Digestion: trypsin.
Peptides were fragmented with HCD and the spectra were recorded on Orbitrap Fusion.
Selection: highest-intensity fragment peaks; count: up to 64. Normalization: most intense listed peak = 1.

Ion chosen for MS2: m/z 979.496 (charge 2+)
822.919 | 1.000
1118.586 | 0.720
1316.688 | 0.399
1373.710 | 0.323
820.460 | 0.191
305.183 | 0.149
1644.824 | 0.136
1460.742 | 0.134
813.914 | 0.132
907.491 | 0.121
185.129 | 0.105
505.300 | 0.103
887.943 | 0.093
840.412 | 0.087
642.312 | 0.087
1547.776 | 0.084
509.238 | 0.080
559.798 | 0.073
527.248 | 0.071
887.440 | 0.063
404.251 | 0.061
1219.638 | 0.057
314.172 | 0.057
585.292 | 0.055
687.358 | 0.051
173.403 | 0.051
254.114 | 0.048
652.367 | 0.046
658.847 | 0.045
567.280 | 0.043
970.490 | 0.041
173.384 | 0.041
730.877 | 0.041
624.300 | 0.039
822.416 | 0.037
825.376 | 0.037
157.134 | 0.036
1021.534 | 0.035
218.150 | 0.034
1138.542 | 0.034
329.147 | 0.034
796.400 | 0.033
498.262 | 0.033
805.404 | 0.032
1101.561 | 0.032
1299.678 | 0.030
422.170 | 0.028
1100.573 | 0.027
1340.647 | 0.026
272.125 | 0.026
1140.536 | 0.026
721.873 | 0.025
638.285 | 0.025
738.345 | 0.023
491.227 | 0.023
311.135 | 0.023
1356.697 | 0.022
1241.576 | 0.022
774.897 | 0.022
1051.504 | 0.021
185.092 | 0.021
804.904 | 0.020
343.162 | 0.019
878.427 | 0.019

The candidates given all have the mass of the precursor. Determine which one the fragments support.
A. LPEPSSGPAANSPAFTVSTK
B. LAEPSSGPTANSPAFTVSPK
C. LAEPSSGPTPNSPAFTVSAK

It's C: LAEPSSGPTPNSPAFTVSAK.

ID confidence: firm, 99%
What each peak is:
  157.134 a2
  185.092 int. PS
  185.129 b2
  218.150 y2
  254.114 int. PSS-H2O
  272.125 int. PSS
  305.183 y3
  314.172 b3
  329.147 int. PSSG
  343.162 int. SGPT
  404.251 y4
  498.262 b5
  505.300 y5
  527.248 int. PSSGPT
  559.798 y11++
  567.280 b6-H2O
  585.292 b6
  624.300 b7-H2O
  642.312 b7
  652.367 y6
  658.847 y13++
  687.358 y14++
  721.873 y15-H2O++
  730.877 y15++
  813.914 y17-H2O++
  820.460 y8
  822.919 y17++
  840.412 b9
  878.427 y18-H2O++
  887.440 y18++
  887.943 y18++ iso1
  907.491 y9
  970.490 parent-H2O++
  1021.534 y10
  1051.504 b11
  1100.573 y11-H2O
  1101.561 y11-NH3
  1118.586 y11
  1138.542 b12
  1219.638 y12
  1316.688 y13
  1373.710 y14
  1460.742 y15
  1547.776 y16
  1644.824 y17